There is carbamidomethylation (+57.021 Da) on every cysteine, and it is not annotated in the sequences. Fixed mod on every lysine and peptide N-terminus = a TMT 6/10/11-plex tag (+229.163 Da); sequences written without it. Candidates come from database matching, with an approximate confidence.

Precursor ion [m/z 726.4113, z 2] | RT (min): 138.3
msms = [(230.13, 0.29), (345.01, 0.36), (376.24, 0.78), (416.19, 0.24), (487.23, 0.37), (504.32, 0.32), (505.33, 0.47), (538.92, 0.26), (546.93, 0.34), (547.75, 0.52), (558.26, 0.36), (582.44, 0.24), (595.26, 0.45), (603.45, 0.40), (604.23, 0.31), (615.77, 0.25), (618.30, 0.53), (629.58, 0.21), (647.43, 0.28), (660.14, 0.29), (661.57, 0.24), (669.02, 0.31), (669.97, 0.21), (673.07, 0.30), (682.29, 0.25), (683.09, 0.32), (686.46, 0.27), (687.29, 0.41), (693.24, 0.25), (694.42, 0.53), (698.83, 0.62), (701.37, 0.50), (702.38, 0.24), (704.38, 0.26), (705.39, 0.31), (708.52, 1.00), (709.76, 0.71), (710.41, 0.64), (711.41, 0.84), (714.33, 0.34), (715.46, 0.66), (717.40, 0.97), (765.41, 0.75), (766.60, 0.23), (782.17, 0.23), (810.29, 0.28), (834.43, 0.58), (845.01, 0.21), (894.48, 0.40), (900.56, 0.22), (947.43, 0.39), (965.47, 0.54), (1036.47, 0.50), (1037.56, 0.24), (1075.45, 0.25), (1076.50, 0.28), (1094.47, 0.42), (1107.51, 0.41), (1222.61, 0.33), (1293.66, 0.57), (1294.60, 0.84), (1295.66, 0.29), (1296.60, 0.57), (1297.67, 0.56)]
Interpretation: DAAAEFLEK
Match probability: 0.99
Calculated monoisotopic mass: 1450.8073 Da | Intensity explained: 33% | Bond coverage: 8 of 8 | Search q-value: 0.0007 | Neutral mass: 1450.808 Da | Stretches of unproven order: none
Fragment ions: y1 = 376.24, y2 = 505.33, y3 = 618.30, y4 = 765.41, y5 = 894.48, y6 = 965.47, y7 = 1036.47, y8 = 1107.51, b1 = 345.01, b2 = 416.19, b3 = 487.23, b4 = 558.26, b5 = 687.29, b6 = 834.43, b7 = 947.43, b8 = 1076.50, precursor-H2O++ = 717.40, y4 13C = 766.60, y7 13C = 1037.56

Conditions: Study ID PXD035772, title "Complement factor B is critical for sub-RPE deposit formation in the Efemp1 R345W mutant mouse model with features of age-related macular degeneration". The material is from Mus musculus. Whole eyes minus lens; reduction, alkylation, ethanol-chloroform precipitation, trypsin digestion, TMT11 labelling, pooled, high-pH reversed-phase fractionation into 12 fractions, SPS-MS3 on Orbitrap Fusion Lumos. The protease here was trypsin. MS/MS on Orbitrap Fusion Lumos, fragmentation by CID. Fragment masses are of low resolution, good to about 0.5 m/z.